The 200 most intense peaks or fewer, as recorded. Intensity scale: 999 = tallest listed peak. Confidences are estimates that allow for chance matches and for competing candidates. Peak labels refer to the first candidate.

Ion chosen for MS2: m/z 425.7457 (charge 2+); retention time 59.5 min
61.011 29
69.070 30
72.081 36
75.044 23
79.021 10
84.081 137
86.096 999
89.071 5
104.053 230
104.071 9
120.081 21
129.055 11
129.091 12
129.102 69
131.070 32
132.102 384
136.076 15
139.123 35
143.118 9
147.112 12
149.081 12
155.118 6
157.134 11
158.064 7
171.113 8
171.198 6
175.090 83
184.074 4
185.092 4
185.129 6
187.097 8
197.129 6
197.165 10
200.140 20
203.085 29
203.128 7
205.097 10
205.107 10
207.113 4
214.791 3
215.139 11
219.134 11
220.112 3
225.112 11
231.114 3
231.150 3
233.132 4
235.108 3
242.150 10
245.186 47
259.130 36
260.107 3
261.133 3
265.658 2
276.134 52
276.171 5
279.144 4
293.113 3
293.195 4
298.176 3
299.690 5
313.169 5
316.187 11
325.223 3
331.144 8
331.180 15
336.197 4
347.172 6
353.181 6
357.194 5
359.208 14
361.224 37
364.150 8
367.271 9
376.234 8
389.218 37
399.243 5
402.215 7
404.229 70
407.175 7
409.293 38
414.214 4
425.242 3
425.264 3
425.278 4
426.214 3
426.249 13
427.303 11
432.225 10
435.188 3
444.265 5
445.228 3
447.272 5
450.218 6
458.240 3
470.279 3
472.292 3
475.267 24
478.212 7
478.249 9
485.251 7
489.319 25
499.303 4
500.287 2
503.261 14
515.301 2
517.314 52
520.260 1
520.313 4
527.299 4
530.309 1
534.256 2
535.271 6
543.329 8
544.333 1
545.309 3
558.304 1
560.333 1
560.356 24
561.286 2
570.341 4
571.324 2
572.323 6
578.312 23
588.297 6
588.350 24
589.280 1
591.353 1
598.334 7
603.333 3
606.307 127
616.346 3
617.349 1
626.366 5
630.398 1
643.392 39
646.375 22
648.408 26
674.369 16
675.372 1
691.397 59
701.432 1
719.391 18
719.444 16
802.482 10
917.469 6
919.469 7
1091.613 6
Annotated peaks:
| m/z | ion |
|---|---|
| 84.08 | imm. K-NH3 |
| 86.10 | imm. L/I |
| 104.05 | imm. M |
| 120.08 | imm. F |
| 132.10 | y_1+ |
| 157.13 | int(AI-CO) |
| 175.09 | a_2+ |
| 185.13 | int(AI) |
| 200.14 | int(AK) |
| 203.09 | b_2+ |
| 205.10 | int(FG) |
| 231.11 | b_4-NH3++ |
| 242.15 | int(GAI) |
| 245.19 | y_2+ |
| 276.13 | int(FGA) |
| 276.17 | int(KF) |
| 313.17 | b_3-H2O+ |
| 331.18 | b_3+ |
| 389.22 | int(FGAI) |
| 404.23 | int(AKFG) |
| 478.25 | b_4+ |
| 520.31 | y_5+ |
| 535.27 | b_5+ |
| 578.31 | a_6+ |
| 588.30 | b_6-H2O+ |
| 589.28 | b_6-NH3+ |
| 606.31 | b_6+ |
| 648.41 | y_6+ |
| 691.40 | a_7+ |
| 719.39 | b_7+ |
| 719.44 | y_7+ |
Best match: MAKFGAIL
Estimated confidence: 95%
Chemical formula: C40H67N9O9S
Share of listed intensity explained: 68%
Backbone bonds with an ion: 7 of 7
Source protein: 26S proteasome non-ATPase regulatory subunit 1 (PSMD1, Q99460)
Location: 725-732
Precursor neutral mass: 849.477 Da
Stretches of unproven order: none

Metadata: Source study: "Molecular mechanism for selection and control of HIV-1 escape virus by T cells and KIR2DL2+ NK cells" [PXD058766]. Species in the dataset: Homo sapiens and Human immunodeficiency virus 1. Sample details: strain: CD4.221-C*12:02; material: B lymphoblastoid cells; treatment: HIV-1 NL4-3 PolV472A infection; genotype: virus Pol V472A mutant; time: 3 days post infection; extract: HLA class I peptides (W6/32 immunoprecipitation); fraction: even fraction pool. Note that the peptides were measured with no protease digestion. What were the spectra measured on? Q Exactive HF.